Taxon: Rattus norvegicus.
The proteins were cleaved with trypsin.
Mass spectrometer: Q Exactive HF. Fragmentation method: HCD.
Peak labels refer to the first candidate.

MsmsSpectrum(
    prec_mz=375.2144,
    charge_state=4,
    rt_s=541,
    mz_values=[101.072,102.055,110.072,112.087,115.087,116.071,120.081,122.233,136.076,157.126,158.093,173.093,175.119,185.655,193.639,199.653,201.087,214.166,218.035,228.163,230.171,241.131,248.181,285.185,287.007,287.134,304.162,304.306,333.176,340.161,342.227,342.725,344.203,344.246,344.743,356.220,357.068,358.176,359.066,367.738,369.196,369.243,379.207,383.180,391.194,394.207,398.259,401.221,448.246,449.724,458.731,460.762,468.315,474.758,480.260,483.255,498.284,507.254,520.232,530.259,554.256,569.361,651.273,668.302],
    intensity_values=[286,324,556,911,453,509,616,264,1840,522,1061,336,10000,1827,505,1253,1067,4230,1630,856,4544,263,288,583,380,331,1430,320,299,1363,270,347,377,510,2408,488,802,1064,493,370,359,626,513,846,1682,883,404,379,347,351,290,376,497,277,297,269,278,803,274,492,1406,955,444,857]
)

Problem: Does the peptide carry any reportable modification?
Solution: The answer is yes: a TMT 6/10/11-plex tag on the N-terminus.

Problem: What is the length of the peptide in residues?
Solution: 10 residues long.

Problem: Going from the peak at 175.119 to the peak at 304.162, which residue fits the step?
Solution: A gap of 129.043 fits glutamate (E), residue mass 129.043.

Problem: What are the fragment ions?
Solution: {"102.055": "imm(E)", "112.087": "imm(R-NH3)", "158.093": "y1-NH3", "175.119": "y1", "193.639": "b1^2+", "230.171": "tag ion", "287.134": "y2-NH3", "304.162": "y2", "356.220": "b4^2+", "394.207": "y6^2+", "449.724": "y7-H2O^2+", "458.731": "y7^2+", "468.315": "b2-NH3", "507.254": "y8^2+", "530.259": "y4"}

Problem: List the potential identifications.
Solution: [+229.1629]-RVPETRPEER
Estimated confidence: 99%
Competing matches: none

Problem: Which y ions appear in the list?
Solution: y1, y2, y4, y6, y7 and y8.

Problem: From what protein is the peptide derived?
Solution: Nucleosome assembly protein 1-like 3 (Nap1l3, Q924R9), residues 313 to 322.